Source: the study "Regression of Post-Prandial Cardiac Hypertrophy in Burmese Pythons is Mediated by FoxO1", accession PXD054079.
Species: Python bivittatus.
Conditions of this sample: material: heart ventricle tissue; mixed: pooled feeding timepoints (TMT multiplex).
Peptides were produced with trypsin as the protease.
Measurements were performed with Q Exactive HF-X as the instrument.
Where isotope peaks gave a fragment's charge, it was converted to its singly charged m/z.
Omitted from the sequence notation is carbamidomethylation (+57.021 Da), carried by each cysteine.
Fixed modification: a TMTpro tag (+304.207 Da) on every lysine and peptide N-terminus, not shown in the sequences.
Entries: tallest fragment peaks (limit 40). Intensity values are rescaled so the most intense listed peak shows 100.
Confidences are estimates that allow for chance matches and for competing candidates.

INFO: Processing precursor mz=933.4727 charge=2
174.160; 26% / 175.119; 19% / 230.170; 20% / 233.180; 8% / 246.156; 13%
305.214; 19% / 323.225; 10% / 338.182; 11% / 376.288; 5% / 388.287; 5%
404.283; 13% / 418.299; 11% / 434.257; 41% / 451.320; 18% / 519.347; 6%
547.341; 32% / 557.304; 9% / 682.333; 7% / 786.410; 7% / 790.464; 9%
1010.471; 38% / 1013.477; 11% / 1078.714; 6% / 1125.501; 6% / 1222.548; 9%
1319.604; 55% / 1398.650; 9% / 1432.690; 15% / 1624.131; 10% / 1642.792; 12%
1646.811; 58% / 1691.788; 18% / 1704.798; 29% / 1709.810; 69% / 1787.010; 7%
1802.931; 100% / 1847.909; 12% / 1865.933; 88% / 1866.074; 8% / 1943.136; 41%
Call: ELPPDQAEYCIAR
Confidence in the match: 99%
Modifications: only the fixed ones
Monoisotopic mass: 1864.9314 Da
Intensity explained: 39%
Cleavages seen: 8 of 12
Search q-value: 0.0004
Residues the ladder does not order: Q6-E8, Y9-I11
Peak annotations:
- precursor+, 1865.933
- y11+, 1319.604
- b1+, 434.257
- y8+, 1010.471
- b2+, 547.341
- whole tag, 305.214
- y1+, 175.119
- y12+, 1432.690
- y2+, 246.156
- y10+, 1222.548
- y5+, 682.333
- y9+, 1125.501
- a2+, 519.347